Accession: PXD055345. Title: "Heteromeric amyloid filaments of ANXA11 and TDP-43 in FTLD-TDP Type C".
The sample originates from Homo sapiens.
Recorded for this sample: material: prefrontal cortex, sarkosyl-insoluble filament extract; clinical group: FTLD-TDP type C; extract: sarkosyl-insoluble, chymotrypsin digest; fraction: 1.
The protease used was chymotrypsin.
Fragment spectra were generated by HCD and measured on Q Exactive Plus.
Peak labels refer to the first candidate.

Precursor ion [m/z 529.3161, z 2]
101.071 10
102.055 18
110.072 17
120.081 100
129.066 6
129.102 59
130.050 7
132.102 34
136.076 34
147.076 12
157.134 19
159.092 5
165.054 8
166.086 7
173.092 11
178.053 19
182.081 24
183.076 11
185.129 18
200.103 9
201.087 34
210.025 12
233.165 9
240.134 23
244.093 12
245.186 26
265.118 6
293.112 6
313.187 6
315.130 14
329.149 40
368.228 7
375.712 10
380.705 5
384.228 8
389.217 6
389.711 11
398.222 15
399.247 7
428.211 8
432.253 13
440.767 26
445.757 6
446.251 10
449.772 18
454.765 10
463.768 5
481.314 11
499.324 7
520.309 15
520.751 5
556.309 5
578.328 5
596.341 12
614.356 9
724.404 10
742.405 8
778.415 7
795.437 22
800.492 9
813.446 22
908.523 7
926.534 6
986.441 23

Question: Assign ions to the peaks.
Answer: 132.102: y1 +L; 245.186: y2 +L; 800.492: y7; 499.324: b4; 614.356: b5 +N(deam); 742.405: b6 +Q; 813.446: b7 +A; 926.534: b8 +L; 463.768: b8^2; 240.134: b2-H2O; 368.228: b3-H2O; 481.314: b4-H2O; 596.341: b5-H2O; 724.404: b6-H2O; 795.437: b7-H2O; 398.222: b7-H2O^2; 908.523: b8-H2O; 454.765: b8-H2O^2; 102.055: a1; 520.309: parent-H2O^2; 313.187: int QAL; 315.130: int N(deam)QA; 428.211: int LN(deam)QA; 101.071: Q immonium

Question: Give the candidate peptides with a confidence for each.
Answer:
1. EKKLN(deam)QALL (confidence 0.98)

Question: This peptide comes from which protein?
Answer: Ferritin light chain (FTL, P02792), residues 104 to 112.

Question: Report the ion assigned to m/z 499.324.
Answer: That's b4 at m/z 499.324, in other words the first 4 residues (EKKL), charge 1+.

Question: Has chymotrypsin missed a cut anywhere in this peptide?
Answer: Yes: after L4 and L8 (2 in all).